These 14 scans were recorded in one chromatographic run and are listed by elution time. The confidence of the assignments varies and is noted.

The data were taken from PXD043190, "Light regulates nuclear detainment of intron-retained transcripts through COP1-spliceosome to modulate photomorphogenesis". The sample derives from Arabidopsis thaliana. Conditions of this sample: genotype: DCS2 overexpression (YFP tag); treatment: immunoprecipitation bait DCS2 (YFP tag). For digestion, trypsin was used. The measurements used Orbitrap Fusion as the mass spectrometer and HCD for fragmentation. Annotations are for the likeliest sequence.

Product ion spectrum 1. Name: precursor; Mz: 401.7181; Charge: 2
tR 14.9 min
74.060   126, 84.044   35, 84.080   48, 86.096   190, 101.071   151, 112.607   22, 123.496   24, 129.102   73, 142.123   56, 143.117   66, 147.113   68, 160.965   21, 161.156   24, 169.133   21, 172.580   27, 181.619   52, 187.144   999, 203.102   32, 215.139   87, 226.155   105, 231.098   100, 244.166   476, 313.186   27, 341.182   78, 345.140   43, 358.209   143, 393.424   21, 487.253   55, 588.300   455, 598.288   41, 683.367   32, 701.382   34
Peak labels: a2 = 187.14, y2 = 244.17, y5 = 588.30, immonium L/I = 86.10, y3 = 358.21, a1 = 74.06, y2-18 = 226.16, int(TE) = 231.10, b2 = 215.14, y3-17 = 341.18, y1-18 = 129.10, y1 = 147.11, y4 = 487.25, immonium K-17 = 84.08, int(TEN) = 345.14, immonium E-18 = 84.04, y6 = 701.38, y6-18 = 683.37, int(TE-28) = 203.10
Ranking:
#1 TLTENPK	near certain, 99%

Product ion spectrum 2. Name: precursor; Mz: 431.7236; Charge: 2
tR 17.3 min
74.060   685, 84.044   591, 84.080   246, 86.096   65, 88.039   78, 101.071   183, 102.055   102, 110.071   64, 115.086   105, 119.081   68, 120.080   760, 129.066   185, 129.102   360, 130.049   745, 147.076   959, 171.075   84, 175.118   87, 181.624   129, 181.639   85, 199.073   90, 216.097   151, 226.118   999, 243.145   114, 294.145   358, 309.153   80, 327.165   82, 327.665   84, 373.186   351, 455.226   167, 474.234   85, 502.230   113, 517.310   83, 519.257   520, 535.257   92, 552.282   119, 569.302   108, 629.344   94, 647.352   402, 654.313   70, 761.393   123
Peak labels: int(PQ) = 226.12, y1 = 147.08, immonium F = 120.08, y1-17 = 130.05, a1 = 74.06, immonium Q-17 = 84.04, y4 = 519.26, y5 = 647.35, y2 = 294.15, int(PQF) = 373.19, immonium K-17 = 84.08, y1-18 = 129.07, immonium Q = 101.07, b2 = 216.10, y6 = 761.39, b5-17 = 552.28, int(NK) = 243.15, y4-17 = 502.23, b5 = 569.30, b2-17 = 199.07, b3-17 = 327.17
Ranking:
#1 TNKPQFQ	near certain, 99%

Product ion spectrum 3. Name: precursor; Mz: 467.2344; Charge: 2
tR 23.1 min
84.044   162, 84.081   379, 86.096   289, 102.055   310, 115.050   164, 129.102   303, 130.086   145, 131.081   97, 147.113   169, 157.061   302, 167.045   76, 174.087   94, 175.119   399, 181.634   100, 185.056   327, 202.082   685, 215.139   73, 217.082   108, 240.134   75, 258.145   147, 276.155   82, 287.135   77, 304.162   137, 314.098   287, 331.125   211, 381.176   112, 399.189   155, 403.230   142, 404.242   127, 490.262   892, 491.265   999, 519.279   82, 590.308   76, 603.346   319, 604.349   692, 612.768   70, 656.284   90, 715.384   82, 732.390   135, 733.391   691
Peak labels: y4 = 490.26, b2 = 202.08, y1 = 175.12, b2-17 = 185.06, y5 = 603.35, immonium E = 102.06, immonium L/I = 86.10, b3-17 = 314.10, b3 = 331.13, immonium E-18 = 84.04, y3 = 403.23, y2 = 304.16, y6 = 732.39, a2 = 174.09, y2-17 = 287.14
Ranking:
#1 SNELSVER	near certain, 99%

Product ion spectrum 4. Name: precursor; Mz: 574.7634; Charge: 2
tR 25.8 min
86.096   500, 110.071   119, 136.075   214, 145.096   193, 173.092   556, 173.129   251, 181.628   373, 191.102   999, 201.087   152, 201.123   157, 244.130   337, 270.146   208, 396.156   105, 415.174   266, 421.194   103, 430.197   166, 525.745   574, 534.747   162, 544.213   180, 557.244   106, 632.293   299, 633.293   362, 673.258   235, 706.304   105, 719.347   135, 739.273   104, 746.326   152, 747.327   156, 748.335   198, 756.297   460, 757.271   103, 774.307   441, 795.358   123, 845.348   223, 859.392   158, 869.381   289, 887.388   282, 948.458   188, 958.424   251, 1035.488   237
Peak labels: y2 = 191.10, y2-18 = 173.09, immonium L/I = 86.10, b6-18 = 756.30, b6 = 774.31, y3-18 = 244.13, b7-18 = 869.38, b7 = 887.39, b3 = 415.17, b8 = 958.42, b5 = 673.26, immonium Y = 136.08, b4 = 544.21, a7 = 859.39, immonium H = 110.07, b6-17 = 757.27
Ranking:
#1 YNHEETIATA	near certain, 99%

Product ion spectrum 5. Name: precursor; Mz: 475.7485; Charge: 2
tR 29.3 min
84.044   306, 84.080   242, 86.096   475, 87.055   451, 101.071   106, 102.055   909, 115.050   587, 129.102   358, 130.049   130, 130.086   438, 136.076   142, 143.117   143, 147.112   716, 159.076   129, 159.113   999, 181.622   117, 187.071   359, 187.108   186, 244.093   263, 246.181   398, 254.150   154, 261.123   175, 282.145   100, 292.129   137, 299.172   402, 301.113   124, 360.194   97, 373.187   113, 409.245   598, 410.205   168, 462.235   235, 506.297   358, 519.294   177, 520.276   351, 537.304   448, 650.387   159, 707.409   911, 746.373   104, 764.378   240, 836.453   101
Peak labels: y6 = 707.41, immonium E = 102.06, y1 = 147.11, y3 = 409.25, b2 = 115.05, immonium L/I = 86.10, a2 = 87.06, y4 = 537.30, y1-17 = 130.09, int(GIQ) = 299.17, y2 = 246.18, int(GE) = 187.07, y1-18 = 129.10, y4-17 = 520.28, immonium E-18 = 84.04, b3 = 244.09, immonium K-17 = 84.08, int(GIQY) = 462.24, y4-18 = 519.29, y5 = 650.39, immonium Y = 136.08, int(QY) = 292.13, int(GE-28) = 159.08, b4 = 301.11, immonium Q = 101.07, y7 = 836.45
Ranking:
#1 GGEGIQYVK	near certain, 99%

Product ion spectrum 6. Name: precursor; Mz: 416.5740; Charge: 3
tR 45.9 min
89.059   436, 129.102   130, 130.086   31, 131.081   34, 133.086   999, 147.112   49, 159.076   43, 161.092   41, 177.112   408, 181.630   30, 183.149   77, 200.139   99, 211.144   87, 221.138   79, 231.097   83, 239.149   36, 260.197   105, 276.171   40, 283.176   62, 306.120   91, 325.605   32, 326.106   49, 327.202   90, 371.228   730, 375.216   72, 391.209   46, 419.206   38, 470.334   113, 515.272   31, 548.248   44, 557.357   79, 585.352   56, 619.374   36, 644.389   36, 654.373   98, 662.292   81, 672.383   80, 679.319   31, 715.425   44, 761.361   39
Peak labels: y1-18 = 129.10, y4 = 470.33, y2 = 260.20, b3-17 = 306.12, b6-17 = 662.29, y1 = 147.11, b5-17 = 548.25, b7-17 = 761.36, b4-17 = 419.21, b6 = 679.32, y1-17 = 130.09
Ranking:
#1 QGHIENVPILK	very likely, 90%

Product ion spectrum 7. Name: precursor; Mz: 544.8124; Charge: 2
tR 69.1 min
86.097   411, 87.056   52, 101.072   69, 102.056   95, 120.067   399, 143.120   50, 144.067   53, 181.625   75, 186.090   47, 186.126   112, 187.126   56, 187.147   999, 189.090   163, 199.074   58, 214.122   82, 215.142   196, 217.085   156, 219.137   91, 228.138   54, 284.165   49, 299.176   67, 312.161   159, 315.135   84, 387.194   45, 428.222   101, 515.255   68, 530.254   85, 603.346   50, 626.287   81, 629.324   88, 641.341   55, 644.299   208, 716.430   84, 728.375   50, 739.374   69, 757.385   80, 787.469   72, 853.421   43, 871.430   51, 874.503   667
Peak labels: a2 = 187.15, y8 = 874.50, immonium L/I = 86.10, b2 = 215.14, immonium E = 102.06, y6 = 716.43, y7 = 787.47, y5 = 603.35, b3-18 = 284.17
Ranking:
#1 TISALEEVVK	likely, 80%

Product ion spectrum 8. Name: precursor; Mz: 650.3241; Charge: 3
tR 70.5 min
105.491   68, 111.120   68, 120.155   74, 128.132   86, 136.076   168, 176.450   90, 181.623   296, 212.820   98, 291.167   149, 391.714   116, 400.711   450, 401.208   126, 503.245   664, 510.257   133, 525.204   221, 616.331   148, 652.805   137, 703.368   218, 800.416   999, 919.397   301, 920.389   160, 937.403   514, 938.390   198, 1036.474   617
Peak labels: y8 = 800.42, y5 = 503.25, b10 = 1036.47, b9 = 937.40, y8^2 = 400.71, b9-18 = 919.40, b5 = 525.20, y7 = 703.37, y3 = 291.17, y6 = 616.33, int(PSLPD) = 510.26
Ranking:
#1 NASDHPESVVLPSLPDGSK	very likely, 90%

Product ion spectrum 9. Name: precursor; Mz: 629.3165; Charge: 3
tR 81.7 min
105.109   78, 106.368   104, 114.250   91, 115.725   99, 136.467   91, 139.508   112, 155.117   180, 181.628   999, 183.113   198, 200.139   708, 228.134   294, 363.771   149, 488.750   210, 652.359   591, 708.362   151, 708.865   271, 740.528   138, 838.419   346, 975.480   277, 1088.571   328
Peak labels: a2 = 200.14, y5 = 652.36, y7 = 838.42, y9 = 1088.57, b2 = 228.13, y8 = 975.48, y12^2 = 708.36
Ranking:
#1 NLENPMVIHGEPPPWR	very likely, 90%

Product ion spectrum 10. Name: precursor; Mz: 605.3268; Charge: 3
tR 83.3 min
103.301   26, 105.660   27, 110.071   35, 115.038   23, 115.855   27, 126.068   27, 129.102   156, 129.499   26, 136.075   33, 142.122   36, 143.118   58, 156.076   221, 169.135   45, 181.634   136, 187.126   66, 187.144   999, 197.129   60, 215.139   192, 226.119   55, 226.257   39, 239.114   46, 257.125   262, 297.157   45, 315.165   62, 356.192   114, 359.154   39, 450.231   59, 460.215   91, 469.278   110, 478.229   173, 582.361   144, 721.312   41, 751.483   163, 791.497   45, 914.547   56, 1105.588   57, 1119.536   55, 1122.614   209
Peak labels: a2 = 187.14, y2 = 257.13, y1 = 156.08, y10 = 1122.61, b2 = 215.14, int(ADKY) = 478.23, y5 = 582.36, y3 = 356.19, y4 = 469.28, int(ADK) = 315.17, b2-18 = 197.13, y10-17 = 1105.59, b10 = 1119.54, y2-18 = 239.11, immonium H = 110.07, immonium Y = 136.08
Ranking:
#1 TLADKYPSENLLLVTH	near certain, 99%

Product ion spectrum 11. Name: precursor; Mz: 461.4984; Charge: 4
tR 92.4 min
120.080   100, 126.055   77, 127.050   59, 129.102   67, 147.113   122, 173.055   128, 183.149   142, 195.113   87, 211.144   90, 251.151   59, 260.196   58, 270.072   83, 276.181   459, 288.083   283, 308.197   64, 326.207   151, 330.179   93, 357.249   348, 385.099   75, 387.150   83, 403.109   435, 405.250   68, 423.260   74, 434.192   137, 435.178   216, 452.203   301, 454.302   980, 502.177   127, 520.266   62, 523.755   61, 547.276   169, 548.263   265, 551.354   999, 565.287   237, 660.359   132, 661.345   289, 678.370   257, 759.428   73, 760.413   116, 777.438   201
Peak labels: y5 = 551.35, y4 = 454.30, y5^2 = 276.18, int(N(+0.98)GDD) = 403.11, y3 = 357.25, b3 = 452.20, b5-17 = 661.35, int(N(+0.98)GD) = 288.08, b4-17 = 548.26, b5 = 678.37, b4 = 565.29, b3-17 = 435.18, b6 = 777.44, b4-18 = 547.28, int(IP-28) = 183.15, b3-18 = 434.19, b5-18 = 660.36, int(N(+0.98)G) = 173.06, y1 = 147.11, b6-17 = 760.41, int(IP) = 211.14, int(PP) = 195.11, int(VN(+0.98)GD) = 387.15, b6-18 = 759.43, int(IPPP) = 405.25, y1-18 = 129.10, int(IPP) = 308.20, b9-18^2 = 523.76, int(HI) = 251.15, y2 = 260.20
Ranking:
#1 QWHIIVN(+0.98)GDDIPPPIK	very likely, 85%

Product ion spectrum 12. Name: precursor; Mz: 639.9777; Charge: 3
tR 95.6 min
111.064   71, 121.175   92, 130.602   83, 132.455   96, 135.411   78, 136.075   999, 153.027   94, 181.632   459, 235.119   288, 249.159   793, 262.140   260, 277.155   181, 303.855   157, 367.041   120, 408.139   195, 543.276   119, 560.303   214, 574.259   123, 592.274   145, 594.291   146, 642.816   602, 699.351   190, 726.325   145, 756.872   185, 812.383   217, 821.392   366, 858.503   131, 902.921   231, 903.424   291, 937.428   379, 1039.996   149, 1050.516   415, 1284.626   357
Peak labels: immonium Y = 136.08, a2 = 249.16, y11^2 = 642.82, y9 = 1050.52, y8 = 937.43, y14^2 = 821.39, y11 = 1284.63, y15^2 isotope = 903.42, int(PH) = 235.12, y2 = 262.14, y15^2 = 902.92, y14-18^2 = 812.38, y5 = 560.30, int(YED) = 408.14, y12^2 = 699.35, y13^2 = 756.87, b2 = 277.16, y10^2 = 594.29, y5-17 = 543.28
Ranking:
#1 LYEDLPHLFDDQGIDK	near certain, 99%

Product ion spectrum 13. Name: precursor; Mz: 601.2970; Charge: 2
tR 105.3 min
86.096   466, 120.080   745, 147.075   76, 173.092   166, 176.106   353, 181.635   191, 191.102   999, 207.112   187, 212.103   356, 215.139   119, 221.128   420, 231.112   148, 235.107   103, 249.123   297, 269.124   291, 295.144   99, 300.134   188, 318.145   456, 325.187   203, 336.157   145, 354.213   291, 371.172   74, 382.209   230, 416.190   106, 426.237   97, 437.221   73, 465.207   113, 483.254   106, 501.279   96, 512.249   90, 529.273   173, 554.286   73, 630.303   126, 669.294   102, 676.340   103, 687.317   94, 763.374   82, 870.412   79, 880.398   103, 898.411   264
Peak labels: y2 = 191.10, immonium F = 120.08, immonium L/I = 86.10, b3-18 = 318.15, a2 = 221.13, int(PN) = 212.10, b2 = 249.12, int(GPN) = 269.12, b8 = 898.41, int(GPNI) = 382.21, int(PNI) = 325.19, int(SF-28) = 207.11, y2-18 = 173.09, b2-18 = 231.11, b3 = 336.16, b5 = 630.30, int(IT) = 215.14, b4-18 = 465.21, int(SF) = 235.11, b8-18 = 880.40, b6-18 = 669.29, int(FF) = 295.14, int(PNIT) = 426.24, b6 = 687.32, a8 = 870.41, y6-18 = 554.29
Ranking:
#1 FTSFFGPNITA	near certain, 99%

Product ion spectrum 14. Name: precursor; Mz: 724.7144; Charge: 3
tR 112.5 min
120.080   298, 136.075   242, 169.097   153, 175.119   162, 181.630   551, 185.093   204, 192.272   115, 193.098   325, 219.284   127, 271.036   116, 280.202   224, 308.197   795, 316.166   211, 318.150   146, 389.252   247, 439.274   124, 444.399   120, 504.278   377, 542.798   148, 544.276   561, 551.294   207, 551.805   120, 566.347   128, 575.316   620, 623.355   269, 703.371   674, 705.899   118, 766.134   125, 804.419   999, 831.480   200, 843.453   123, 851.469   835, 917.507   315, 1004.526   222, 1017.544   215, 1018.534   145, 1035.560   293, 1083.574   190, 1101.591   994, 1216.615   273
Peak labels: y7 = 804.42, y10 = 1101.59, int(PPI) = 308.20, y6 = 703.37, y5 = 575.32, int(PAFLD) = 544.28, y4 = 504.28, a2 = 193.10, y8 = 917.51, immonium F = 120.08, y11 = 1216.62, int(PPIPAF) = 623.36, y3 = 389.25, immonium Y = 136.08, y9 = 1004.53, int(PAF) = 316.17, y10^2 = 551.29, int(PS) = 185.09, y10-18 = 1083.57, y1 = 175.12, int(PA) = 169.10, b3 = 318.15, b8 = 843.45
Ranking:
#1 GYPPIPAFLDPSLTQADLTR	near certain, 99%